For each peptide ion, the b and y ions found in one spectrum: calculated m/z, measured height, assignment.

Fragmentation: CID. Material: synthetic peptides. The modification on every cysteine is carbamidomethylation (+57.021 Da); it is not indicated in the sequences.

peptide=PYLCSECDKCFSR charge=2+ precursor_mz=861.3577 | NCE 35
261.1234 / 0.13 b2+
262.1510 / 0.06 y2+
374.2074 / 0.09 b3+
409.2194 / 0.12 y3+
486.7049 / 0.09 y7++
534.2381 / 0.21 b4+
569.2501 / 0.35 y4+
577.2363 / 0.06 b9++
594.7422 / 0.08 y9++
657.2516 / 0.07 b10++
674.7576 / 0.11 y10++
697.3450 / 0.93 y5+
730.7858 / 0.10 b11++
731.2996 / 1.00 y11++
750.3127 / 0.14 b6+
774.3018 / 0.09 b12++
812.3719 / 0.53 y6+
910.3433 / 0.03 b7+
972.4026 / 0.37 y7+
1025.3702 / 0.36 b8+
1101.4452 / 0.30 y8+
1153.4652 / 0.18 b9+
1188.4772 / 0.36 y9+
1313.4958 / 0.04 b10+
1348.5078 / 0.36 y10+
1460.5643 / 0.10 b11+
1461.5919 / 0.26 y11+
1547.5963 / 0.07 b12+

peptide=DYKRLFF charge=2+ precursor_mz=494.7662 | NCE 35
166.0863 / 0.04 y1+
279.0975 / 0.02 b2+
313.1547 / 0.03 y2+
355.7210 / 0.08 y5++
412.2267 / 0.13 b6++
437.2527 / 1.00 y6++
563.2936 / 0.02 b4+
582.3398 / 0.08 y4+
676.3777 / 0.03 b5+
710.4348 / 0.10 y5+
823.4461 / 0.04 b6+

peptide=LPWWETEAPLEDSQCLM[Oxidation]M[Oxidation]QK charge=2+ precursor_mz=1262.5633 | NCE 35
422.2068 / 0.04 y3+
569.2422 / 0.05 y4+
583.3027 / 0.07 b4+
682.3262 / 0.11 y5+
712.3453 / 0.14 b5+
756.3306 / 0.02 y12++
813.3930 / 0.07 b6+
842.3569 / 0.11 y6+
906.8943 / 0.04 y15++
942.4356 / 0.28 b7+
970.4155 / 0.05 y7+
971.4156 / 0.04 y16++
1013.4727 / 0.53 b8+
1057.4475 / 0.32 y8+
1110.5255 / 0.07 b9+
1172.4745 / 0.19 y9+
1206.0212 / 0.02 y19++
1223.6095 / 0.18 b10+
1301.5171 / 0.12 y10+
1352.6521 / 0.07 b11+
1414.6011 / 0.04 y11+
1467.6791 / 0.14 b12+
1511.6538 / 1.00 y12+
1554.7111 / 0.04 b13+
1582.6909 / 0.35 y13+
1682.7697 / 0.04 b14+
1711.7335 / 0.07 y14+
1812.7812 / 0.11 y15+
1941.8239 / 0.04 y16+

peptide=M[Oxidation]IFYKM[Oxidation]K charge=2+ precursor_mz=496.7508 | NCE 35
147.1128 / 0.02 y1+
261.1267 / 0.17 b2+
294.1482 / 0.12 y2+
366.6911 / 0.12 y5++
408.1952 / 0.30 b3+
422.2432 / 0.11 y3+
423.2331 / 0.07 y6++
571.2585 / 0.08 b4+
585.3065 / 0.28 y4+
699.3535 / 0.04 b5+
732.3749 / 1.00 y5+
845.4590 / 0.04 y6+
846.3889 / 0.09 b6+

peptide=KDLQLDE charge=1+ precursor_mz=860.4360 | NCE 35
244.1292 / 0.02 b2+
357.2133 / 0.22 b3+
376.1714 / 0.03 y3+
485.2718 / 0.07 b4+
504.2300 / 0.05 y4+
598.3559 / 0.37 b5+
617.3141 / 0.08 y5+
713.3828 / 1.00 b6+
732.3410 / 0.03 y6+

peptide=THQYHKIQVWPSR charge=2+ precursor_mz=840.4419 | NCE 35
239.1139 / 0.07 b2+
262.1510 / 0.02 y2+
359.2037 / 0.50 y3+
367.1725 / 0.32 b3+
454.7405 / 0.02 b7++
507.2982 / 0.02 y8++
530.2358 / 0.17 b4+
545.2831 / 0.78 y4+
575.8276 / 0.10 y9++
644.3515 / 0.29 y5+
657.3593 / 0.03 y10++
661.3436 / 0.02 b10++
667.2947 / 0.31 b5+
709.8701 / 0.03 b11++
721.3886 / 0.46 y11++
753.3860 / 0.04 b12++
772.4100 / 0.77 y6+
789.9180 / 0.30 y12++
795.3896 / 0.55 b6+
885.4941 / 1.00 y7+
908.4737 / 0.16 b7+
1013.5891 / 0.75 y8+
1036.5323 / 0.21 b8+
1135.6007 / 0.52 b9+
1150.6479 / 0.92 y9+
1313.7113 / 0.68 y10+
1321.6801 / 0.58 b10+
1418.7328 / 0.03 b11+
1441.7699 / 0.28 y11+
1505.7648 / 0.03 b12+

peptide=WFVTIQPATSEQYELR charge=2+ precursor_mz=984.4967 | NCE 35
334.1550 / 0.04 b2+
417.2456 / 0.02 y3+
433.2234 / 0.04 b3+
534.2711 / 0.02 b4+
548.7671 / 0.04 y9++
580.3090 / 0.02 y4+
647.3552 / 0.09 b5+
661.3228 / 0.02 y11++
708.3675 / 0.03 y5+
768.3887 / 0.02 y13++
775.4138 / 0.17 b6+
817.9229 / 0.07 y14++
837.4101 / 0.04 y6+
872.4665 / 0.01 b7+
924.4421 / 0.05 y7+
943.5036 / 0.02 b8+
1025.4899 / 0.05 y8+
1044.5513 / 0.01 b9+
1096.5270 / 0.04 y9+
1131.5834 / 0.01 b10+
1193.5797 / 1.00 y10+
1260.6259 / 0.01 b11+
1321.6383 / 0.48 y11+
1388.6844 / 0.01 b12+
1434.7223 / 0.06 y12+
1535.7700 / 0.09 y13+
1634.8384 / 0.02 y14+
1680.7904 / 0.01 b14+
1793.8745 / 0.01 b15+

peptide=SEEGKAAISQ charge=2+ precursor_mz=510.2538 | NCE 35
147.0764 / 0.07 y1+
217.0819 / 0.37 b2+
234.1084 / 0.48 y2+
337.6952 / 0.01 y7++
346.1245 / 0.09 b3+
347.1925 / 0.16 y3+
393.7032 / 0.08 b8++
402.2165 / 0.05 y8++
403.1460 / 0.05 b4+
418.2296 / 0.19 y4+
437.2193 / 0.14 b9++
466.7378 / 0.08 y9++
489.2667 / 0.42 y5+
531.2409 / 0.05 b5+
602.2780 / 0.10 b6+
617.3617 / 0.06 y6+
673.3151 / 0.22 b7+
674.3832 / 0.35 y7+
786.3992 / 1.00 b8+
803.4258 / 0.71 y8+
873.4312 / 0.40 b9+

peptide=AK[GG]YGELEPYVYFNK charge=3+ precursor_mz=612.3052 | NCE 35
261.1557 / 0.01 y2+
314.1823 / 0.02 b2+
388.7005 / 0.02 b6++
408.2242 / 0.02 y3+
453.2218 / 0.21 b7++
465.7396 / 1.00 y7++
501.7482 / 0.02 b8++
530.2609 / 0.03 y8++
571.2875 / 0.08 y4+
583.2798 / 0.02 b9++
632.8140 / 0.04 b10++
663.3097 / 0.05 b5+
670.3559 / 0.05 y5+
714.3457 / 0.03 b11++
761.3666 / 0.02 y12++
776.3937 / 0.06 b6+
833.4192 / 0.02 y6+
905.4363 / 0.31 b7+
930.4720 / 0.22 y7+

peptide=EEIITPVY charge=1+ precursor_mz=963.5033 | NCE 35
281.1496 / 0.02 y2+
372.1765 / 0.12 b3+
378.2024 / 0.92 y3+
479.2500 / 0.51 y4+
485.2606 / 0.09 b4+
586.3083 / 1.00 b5+
592.3341 / 0.16 y5+
683.3610 / 0.07 b6+
705.4182 / 0.12 y6+
782.4294 / 0.70 b7+

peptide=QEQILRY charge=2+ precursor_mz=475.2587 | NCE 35
182.0812 / 0.11 y1+
258.1085 / 0.06 b2+
338.1823 / 1.00 y2+
384.7218 / 0.28 b6++
451.2664 / 0.83 y3+
564.3504 / 0.28 y4+
692.4090 / 0.17 y5+

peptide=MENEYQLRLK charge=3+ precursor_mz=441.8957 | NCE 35
147.1128 / 0.01 y1+
260.1969 / 0.01 y2+
261.0904 / 0.15 b2+
329.2239 / 0.01 y5++
375.1333 / 0.02 b3+
410.7556 / 0.10 y6++
416.2980 / 0.02 y3+
475.2769 / 0.07 y7++
504.1759 / 0.03 b4+
529.3820 / 0.05 y4+
532.2984 / 1.00 y8++
532.7451 / 0.62 b8++
589.2872 / 0.09 b9++
596.8196 / 0.89 y9++
657.4406 / 0.02 y5+
820.5040 / 0.01 y6+

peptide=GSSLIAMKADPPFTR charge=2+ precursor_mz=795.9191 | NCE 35
529.2980 / 0.01 b6+
567.2922 / 0.01 y10++
617.3406 / 1.00 y5+
658.3394 / 0.01 b13++
660.3385 / 0.02 b7+
680.3763 / 0.33 y12++
732.3675 / 0.01 y6+
859.4706 / 0.04 b9+
931.4996 / 0.03 y8+
974.4976 / 0.89 b10+
1062.5400 / 0.03 y9+
1133.5771 / 0.03 y10+
1416.7191 / 0.04 b14+